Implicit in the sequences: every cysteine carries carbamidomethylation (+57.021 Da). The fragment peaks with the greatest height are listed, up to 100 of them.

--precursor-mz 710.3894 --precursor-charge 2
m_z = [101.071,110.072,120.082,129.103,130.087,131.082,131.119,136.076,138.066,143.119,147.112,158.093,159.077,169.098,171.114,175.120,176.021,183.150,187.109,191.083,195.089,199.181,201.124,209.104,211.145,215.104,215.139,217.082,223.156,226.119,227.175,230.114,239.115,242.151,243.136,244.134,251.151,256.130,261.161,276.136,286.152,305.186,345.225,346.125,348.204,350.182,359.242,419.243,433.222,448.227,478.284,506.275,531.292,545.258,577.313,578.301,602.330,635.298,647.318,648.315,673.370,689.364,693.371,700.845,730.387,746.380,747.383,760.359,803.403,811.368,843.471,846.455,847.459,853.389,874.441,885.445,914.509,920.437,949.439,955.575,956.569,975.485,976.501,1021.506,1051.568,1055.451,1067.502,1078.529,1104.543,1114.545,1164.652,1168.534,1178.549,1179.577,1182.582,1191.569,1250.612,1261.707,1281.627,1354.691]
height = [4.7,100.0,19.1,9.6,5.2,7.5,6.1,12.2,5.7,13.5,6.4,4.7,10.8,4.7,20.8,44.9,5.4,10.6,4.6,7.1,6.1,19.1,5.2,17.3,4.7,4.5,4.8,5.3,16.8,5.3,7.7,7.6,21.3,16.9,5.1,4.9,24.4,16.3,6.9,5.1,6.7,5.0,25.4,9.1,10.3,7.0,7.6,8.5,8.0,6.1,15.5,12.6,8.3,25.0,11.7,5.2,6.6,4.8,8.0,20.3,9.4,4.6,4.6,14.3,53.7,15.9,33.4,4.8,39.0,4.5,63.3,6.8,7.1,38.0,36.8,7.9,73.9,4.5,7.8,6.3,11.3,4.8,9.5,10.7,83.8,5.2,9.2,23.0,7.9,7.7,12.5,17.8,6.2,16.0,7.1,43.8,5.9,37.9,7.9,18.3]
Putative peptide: SAPLHALGAAADAVR - very high, 99%
Mods: none | Theoretical neutral mass: 1418.7630 Da | Intensity explained: 41% | Backbone bonds with an ion: 11 of 14 | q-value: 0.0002 | Species: Streptomyces rimosus | Neutral mass: 1418.764 Da | Order not fixed by the main ion series: S1-A2, A11-D12, A13-V14
Labelled peaks:
ion	m/z
y1	175.120
y3	345.225
y5	531.292
y6	602.330
y7	673.370
y8	730.387
y9	843.471
y10	914.509
y11	1051.568
y12	1164.652
y13	1261.707
b2	159.077
b3	256.130
b5	506.275
b6	577.313
y1-17	158.093
a2	131.082
int ALG	242.151
int PLH	348.204
int APLH	419.243
immonium H	110.072

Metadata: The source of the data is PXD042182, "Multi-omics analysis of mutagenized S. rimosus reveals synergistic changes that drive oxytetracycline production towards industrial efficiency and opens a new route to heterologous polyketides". Origin (species): Streptomyces rimosus subsp. rimosus. The sample: material: cells. The peptides come from proteins digested with trypsin. Analysis was carried out on Q Exactive HF. Fragment peaks have been charge-reduced to 1+ wherever their charge could be determined.